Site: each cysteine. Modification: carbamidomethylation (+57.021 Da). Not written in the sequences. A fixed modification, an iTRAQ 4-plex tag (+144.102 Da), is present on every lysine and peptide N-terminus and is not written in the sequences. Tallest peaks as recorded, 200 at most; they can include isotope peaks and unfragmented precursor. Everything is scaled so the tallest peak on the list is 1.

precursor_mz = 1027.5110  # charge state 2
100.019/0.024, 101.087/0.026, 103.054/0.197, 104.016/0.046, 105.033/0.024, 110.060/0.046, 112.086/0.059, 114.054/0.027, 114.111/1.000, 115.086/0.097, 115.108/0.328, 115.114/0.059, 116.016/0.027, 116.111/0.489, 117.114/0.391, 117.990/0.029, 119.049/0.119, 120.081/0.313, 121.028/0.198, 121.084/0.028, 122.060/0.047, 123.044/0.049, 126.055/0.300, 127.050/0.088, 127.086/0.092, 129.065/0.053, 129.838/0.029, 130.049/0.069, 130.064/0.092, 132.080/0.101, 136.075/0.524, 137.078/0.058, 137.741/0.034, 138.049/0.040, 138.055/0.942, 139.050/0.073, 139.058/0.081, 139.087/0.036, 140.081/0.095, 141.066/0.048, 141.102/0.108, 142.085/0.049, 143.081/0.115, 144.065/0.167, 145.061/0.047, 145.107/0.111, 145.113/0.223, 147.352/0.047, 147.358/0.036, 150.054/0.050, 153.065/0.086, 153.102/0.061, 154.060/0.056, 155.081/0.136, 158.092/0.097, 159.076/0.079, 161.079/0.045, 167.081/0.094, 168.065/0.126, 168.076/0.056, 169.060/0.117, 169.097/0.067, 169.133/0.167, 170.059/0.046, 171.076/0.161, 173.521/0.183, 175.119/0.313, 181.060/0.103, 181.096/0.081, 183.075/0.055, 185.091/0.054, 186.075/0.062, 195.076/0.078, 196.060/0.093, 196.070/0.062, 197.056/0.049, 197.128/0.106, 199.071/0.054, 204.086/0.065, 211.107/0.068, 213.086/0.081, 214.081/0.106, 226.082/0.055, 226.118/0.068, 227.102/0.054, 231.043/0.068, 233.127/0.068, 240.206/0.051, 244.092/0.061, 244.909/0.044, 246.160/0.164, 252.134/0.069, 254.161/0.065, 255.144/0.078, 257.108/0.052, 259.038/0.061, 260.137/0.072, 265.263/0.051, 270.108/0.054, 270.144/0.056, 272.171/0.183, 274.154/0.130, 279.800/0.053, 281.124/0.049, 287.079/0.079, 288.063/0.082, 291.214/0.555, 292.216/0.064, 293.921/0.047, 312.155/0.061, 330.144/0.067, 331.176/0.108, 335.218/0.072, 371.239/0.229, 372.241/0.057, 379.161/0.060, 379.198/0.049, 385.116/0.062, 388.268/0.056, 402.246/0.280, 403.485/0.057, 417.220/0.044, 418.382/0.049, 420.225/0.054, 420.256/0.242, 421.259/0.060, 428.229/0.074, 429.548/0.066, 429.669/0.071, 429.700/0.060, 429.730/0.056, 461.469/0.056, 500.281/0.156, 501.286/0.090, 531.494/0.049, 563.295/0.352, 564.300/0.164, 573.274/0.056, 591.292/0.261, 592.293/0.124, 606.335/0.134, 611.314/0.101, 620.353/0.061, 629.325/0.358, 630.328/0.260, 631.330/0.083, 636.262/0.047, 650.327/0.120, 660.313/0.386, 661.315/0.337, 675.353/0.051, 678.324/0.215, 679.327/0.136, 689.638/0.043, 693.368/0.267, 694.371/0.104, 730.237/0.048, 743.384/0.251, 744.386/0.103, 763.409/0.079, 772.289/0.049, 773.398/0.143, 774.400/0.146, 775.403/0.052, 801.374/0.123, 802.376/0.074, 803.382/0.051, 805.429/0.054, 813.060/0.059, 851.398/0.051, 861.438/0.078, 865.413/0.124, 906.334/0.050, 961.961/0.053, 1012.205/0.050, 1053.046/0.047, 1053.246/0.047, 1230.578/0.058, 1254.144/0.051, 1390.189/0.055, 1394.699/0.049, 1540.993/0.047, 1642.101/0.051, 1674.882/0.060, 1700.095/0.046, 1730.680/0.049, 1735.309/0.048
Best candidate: EGPYSISVLYGDEEVPR
Certainty: 99%
PTMs: only the fixed ones
Chemical formula: C89[13C]3H140N21[15N]O31
Calculated monoisotopic mass: 2053.0126 Da
Precursor mass error: -2.5 ppm
Share of listed intensity explained: 38%
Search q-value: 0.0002
Protein: Filamin-A (FLNA, P21333)
Position in protein: 1516-1532
Organism: Homo sapiens
Order taken from the database: I6-Y10, G11-D12
Explained peaks: y1 +R 175.119, y2 +P 272.171, y3 +V 371.239, y4 +E 500.281, y5 +E 629.325, y7 +GD 801.374, b1 +E 274.154, b2 +G 331.176, b3 +P 428.229, b4 +Y 591.292, b5 +S 678.324, y1-NH3 158.092, y2-H2O 254.161, y2-NH3 255.144, y5-H2O 611.314, b4-H2O 573.274, b5-H2O 660.313, b6-H2O 773.398, a1 246.160, a4 563.295, a5 650.327, Imm-R-NH3 112.086, Imm-Y 136.075, reporter ion 114.111, reporter ion 115.108, reporter ion 115.114, reporter ion 116.111, reporter ion 117.114, Imm-Y isotope 137.078, y3 isotope 372.241, y4 isotope 501.286, a4 isotope 564.300, b4 isotope 592.293, y5 isotope 630.328, y5 2nd isotope 631.330, b5-H2O isotope 661.315, b5 isotope 679.327, y7 isotope 802.376, y7 2nd isotope 803.382

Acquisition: Species of origin: Homo sapiens. Conditions of this sample: material: brain vessel tissue; groups in itraq mix: control and three intracranial aneurysm subgroups (pooled). Digestion protease: trypsin. Fragmentation by HCD; spectra measured on LTQ Orbitrap.